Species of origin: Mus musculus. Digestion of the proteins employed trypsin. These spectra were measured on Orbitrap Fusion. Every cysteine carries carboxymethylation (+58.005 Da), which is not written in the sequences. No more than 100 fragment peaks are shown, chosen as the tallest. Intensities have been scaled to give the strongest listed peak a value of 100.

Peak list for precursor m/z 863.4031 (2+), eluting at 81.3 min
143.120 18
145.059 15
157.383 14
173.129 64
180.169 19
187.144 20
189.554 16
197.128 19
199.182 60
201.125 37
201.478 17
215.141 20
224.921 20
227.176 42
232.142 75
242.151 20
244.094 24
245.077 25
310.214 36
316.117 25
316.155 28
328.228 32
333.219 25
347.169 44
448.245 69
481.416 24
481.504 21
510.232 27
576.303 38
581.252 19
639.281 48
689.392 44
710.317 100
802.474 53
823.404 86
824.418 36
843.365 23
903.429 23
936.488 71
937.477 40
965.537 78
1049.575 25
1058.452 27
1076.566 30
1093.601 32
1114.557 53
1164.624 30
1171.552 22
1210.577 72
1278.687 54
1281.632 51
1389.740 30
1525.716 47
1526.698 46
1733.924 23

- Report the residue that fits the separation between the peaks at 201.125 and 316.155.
  For a gap of 115.030, the match is aspartate (D), with residue mass 115.027.

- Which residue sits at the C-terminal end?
  That is arginine (R).

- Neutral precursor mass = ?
  The value is 1724.792 Da, the product of (m/z − 1.00728) and 2.

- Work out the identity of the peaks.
  a2 = 173.129; b2 = 201.125; y2 = 232.142; int. DEA = 316.117; b3 = 316.155; y3 = 347.169; y4 = 510.232; y5 = 639.281; y6 = 710.317; y7 = 823.404; b8 = 903.429; y8 = 936.488; y9 = 1049.575; y10 = 1210.577; y11 = 1281.632; y13 = 1525.716

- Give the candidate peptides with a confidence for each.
  * TVDEACLLLAEYN[Deamidated]GR - 99%